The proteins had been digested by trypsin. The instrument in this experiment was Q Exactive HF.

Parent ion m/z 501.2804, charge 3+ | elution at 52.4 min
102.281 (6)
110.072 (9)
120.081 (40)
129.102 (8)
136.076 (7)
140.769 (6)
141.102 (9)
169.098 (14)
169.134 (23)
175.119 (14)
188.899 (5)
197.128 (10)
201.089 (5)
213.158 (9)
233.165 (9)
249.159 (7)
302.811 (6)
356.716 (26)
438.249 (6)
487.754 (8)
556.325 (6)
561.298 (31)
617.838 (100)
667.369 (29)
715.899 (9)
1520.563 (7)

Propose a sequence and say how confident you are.
APVLFFDRNPIGR
Match confidence: firm, 99%
Could also be: -

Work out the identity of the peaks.
120.081	F immonium
141.102	a2
169.098	b2
169.134	internal-PV-28
175.119	y1
197.128	internal-PV
213.158	internal-VL
356.716	y6^2+
487.754	y8^2+
556.325	y5
561.298	y9^2+
617.838	y10^2+
667.369	y11^2+
715.899	y12^2+

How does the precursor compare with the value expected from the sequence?
m/z calculated: 501.2807. Resulting error: -0.5 ppm.

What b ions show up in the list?
b2.

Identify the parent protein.
ATP-binding cassette sub-family C member 4 (ABCC4, O15439), residues 808 to 820.

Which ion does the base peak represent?
The signal at m/z 617.838 corresponds to y10^2+, namely the last 10 residues (LFFDRNPIGR), charge 2+.